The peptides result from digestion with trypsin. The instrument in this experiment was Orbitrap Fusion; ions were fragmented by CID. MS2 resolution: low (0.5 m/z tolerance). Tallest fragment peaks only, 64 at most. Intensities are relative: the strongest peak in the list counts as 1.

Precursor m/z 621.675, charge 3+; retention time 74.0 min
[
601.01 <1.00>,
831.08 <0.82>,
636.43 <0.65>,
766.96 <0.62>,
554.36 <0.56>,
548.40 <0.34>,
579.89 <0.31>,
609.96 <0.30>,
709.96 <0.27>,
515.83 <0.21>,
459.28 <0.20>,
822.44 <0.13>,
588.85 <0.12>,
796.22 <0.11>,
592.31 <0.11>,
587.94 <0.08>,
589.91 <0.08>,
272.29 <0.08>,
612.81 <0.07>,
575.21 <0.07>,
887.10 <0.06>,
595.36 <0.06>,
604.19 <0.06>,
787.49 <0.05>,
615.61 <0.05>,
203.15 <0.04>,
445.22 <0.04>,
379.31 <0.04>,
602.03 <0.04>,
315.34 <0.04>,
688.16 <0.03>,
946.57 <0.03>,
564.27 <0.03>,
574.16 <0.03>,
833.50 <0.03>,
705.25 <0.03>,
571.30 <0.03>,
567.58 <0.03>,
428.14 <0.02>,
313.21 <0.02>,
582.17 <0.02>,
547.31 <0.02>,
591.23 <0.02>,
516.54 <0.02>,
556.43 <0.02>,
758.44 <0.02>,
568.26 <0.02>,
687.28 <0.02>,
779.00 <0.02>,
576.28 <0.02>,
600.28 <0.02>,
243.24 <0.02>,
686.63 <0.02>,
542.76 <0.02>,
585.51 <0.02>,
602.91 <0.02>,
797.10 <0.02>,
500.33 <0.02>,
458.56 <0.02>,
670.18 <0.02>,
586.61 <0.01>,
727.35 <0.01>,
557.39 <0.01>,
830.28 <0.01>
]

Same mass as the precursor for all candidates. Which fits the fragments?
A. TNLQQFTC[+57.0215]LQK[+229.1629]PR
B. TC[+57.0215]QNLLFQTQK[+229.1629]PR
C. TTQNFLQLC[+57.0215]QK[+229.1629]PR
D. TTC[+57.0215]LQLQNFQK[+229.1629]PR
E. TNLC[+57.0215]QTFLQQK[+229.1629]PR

C

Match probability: 0.99
Fragment annotation:
b2: 203.15
y2: 272.29
b3-H2O: 313.21
b4-NH3: 428.14
b4: 445.22
y5++: 459.28
y6++: 515.83
b5-NH3: 575.21
b5-NH3 13C: 576.28
y7++: 579.89
b5: 592.31
y8++: 636.43
b6: 705.25
y9++: 709.96
y10++: 766.96
b11++: 796.22
y11-NH3++ or y11-H2O++: 822.44
y11++: 831.08
b7: 833.50
b8: 946.57